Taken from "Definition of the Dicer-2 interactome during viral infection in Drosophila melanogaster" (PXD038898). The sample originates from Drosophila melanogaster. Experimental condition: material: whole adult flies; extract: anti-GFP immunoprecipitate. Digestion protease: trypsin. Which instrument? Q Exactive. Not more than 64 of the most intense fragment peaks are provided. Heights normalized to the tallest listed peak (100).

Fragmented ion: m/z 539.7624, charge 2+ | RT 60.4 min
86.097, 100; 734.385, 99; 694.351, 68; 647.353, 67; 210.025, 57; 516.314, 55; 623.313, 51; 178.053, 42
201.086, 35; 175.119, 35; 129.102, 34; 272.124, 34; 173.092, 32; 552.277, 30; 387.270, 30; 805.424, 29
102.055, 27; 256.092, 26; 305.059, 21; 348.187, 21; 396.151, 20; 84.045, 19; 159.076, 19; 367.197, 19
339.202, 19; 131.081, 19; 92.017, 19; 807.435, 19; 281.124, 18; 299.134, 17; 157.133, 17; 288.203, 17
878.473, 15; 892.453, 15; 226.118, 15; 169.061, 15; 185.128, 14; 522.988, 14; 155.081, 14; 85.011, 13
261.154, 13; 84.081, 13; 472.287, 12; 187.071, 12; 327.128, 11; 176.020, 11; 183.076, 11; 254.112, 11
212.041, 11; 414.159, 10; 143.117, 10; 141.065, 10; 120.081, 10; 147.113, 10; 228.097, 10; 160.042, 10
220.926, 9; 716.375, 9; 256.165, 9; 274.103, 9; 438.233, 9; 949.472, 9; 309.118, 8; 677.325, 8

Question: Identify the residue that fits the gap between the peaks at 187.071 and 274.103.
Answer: The match is serine (S): gap 87.032, residue mass 87.032.

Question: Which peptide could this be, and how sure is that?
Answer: {"EGSASMEVLR": "very high"}

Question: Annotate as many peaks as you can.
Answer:
immonium E-H2O 84.05
immonium L/I 86.10
a1 102.06
a2 159.08
b2-H2O 169.06
y1 175.12
b2 187.07
b3-H2O 256.09
b3 274.10
y2 288.20
b4-H2O 327.13
y3 387.27
b5-H2O 414.16
y4 516.31
y5 647.35
y6-H2O 716.38
y6 734.39
y7 805.42
y8 892.45
y9 949.47
Probably mixed in: EAALAAGFSNK, charge 2, m/z 539.78; its peaks: y1 147.11, b2 201.09, y2 261.15, b3 272.12, y3 348.19, y5 552.28, y6 623.31, y7 694.35, y8 807.44, y9 878.47